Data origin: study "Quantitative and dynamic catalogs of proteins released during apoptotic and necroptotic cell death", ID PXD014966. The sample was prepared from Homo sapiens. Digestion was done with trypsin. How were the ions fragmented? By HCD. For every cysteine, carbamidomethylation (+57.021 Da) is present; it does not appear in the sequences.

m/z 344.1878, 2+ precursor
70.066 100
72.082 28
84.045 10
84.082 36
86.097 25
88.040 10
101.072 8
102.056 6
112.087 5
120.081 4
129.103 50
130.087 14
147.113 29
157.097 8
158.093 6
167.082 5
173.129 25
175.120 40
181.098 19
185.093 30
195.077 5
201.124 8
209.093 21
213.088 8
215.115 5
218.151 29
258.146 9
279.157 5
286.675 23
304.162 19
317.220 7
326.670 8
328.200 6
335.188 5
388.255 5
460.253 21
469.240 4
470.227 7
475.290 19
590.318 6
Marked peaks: 70.066 = imm(P) | 129.103 = y1-H2O | 84.082 = imm(K-NH3) | 185.093 = a2 | 147.113 = y1 | 218.151 = y2 | 72.082 = imm(V) | 286.675 = y6 2+ | 475.290 = y5 | 130.087 = y1-NH3 | 88.040 = a1 | 258.146 = int(SAV) | 213.088 = b2 | 201.124 = y2-NH3 | 470.227 = b5 | 317.220 = y3 | 388.255 = y4 | 195.077 = b2-H2O
Plausible peptides:
- DPSAVAK (99%)
Mods: none
Formula: C29H50N8O11
Theoretical neutral mass: 686.3599 Da
Precursor error: +1.7 ppm
Backbone bonds with an ion: 6 of 6
Protein match: Glucose-6-phosphate isomerase (GPI, P06744)
Position in protein: 235-241
Organism: Homo sapiens
Observed mass: 686.361 Da
Residues whose order the peaks leave open: none